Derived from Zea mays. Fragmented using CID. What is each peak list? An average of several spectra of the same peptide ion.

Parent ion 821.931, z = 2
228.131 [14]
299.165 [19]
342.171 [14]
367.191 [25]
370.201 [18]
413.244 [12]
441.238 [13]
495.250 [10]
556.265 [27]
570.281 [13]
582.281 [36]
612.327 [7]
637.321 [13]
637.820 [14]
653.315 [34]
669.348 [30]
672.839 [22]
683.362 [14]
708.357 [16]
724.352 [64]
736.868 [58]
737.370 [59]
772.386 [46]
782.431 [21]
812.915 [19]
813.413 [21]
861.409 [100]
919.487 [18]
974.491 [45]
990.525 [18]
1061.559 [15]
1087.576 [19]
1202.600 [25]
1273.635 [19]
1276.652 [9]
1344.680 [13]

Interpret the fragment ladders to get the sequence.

The precursor m/z of 821.931 at charge 2+ translates to a neutral mass of 1641.847 Da.

y ladder as read from the C-terminus, with water plus a proton (19.018) as the base:
y(n) 367.191: +348.173 = a stretch that the mass alone does not identify
y(n) 495.250: +128.059 = Q
y(n) 582.281: +87.031 = S
y(n) 653.315: +71.034 = A
y(n) 724.352: +71.037 = A
y(n) 861.409: +137.057 = H
y(n) 974.491: +113.082 = L/I
y(n) 1087.576: +113.085 = L/I
y(n) 1202.600: +115.024 = D
y(n) 1273.635: +71.035 = A
y(n) 1344.680: +71.045 = A
From the last y ion to the intact peptide (MH+): 298.17 = a stretch that the mass alone does not identify

b series | from N-terminus | start H+ (1.007):
b(n) 228.131: +227.124 = a gap consistent with A + R, or L/I + N, or Q + V
b(n) 299.165: +71.034 = A
b(n) 370.201: +71.036 = A
b(n) 441.238: +71.037 = A
b(n) 556.265: +115.027 = D
b(n) 669.348: +113.083 = L/I
b(n) 782.431: +113.083 = L/I
b(n) 919.487: +137.056 = H
b(n) 990.525: +71.038 = A
b(n) 1061.559: +71.034 = A
b(n) 1276.652: +215.093 = a gap consistent with N + T, or Q + S
End of the b ladder to MH+ - H2O: 348.19 = a stretch that the mass alone does not identify

What the steps support is {227.124}AAADLLHAASQ{348.173}; they leave the rest open. I and L are not distinguished.

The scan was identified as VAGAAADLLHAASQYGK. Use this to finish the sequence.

VAG weighs 227.127, for the gap of 227.124.
YGK weighs 348.180, for the gap of 348.173.
Its calculated mass is 1641.847 Da, and the precursor gives 1641.847.

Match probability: 0.99
Peak assignments:
367.191: y3
495.250: y4
582.281: y5
653.315: y6
724.352: y7
861.409: y8
974.491: y9
1087.576: y10
1202.600: y11
1273.635: y12
637.321: y12 2+
1344.680: y13
672.839: y13 2+
708.357: y14 2+
736.868: y15 2+
772.386: y16 2+
228.131: b3
299.165: b4
370.201: b5
441.238: b6
556.265: b7
669.348: b8
782.431: b9
919.487: b10
990.525: b11
1061.559: b12
1276.652: b14
413.244: a6
812.915: precursor-H2O 2+
813.413: precursor-NH3 2+
637.820: y12 2+ M+1
737.370: y15 2+ M+1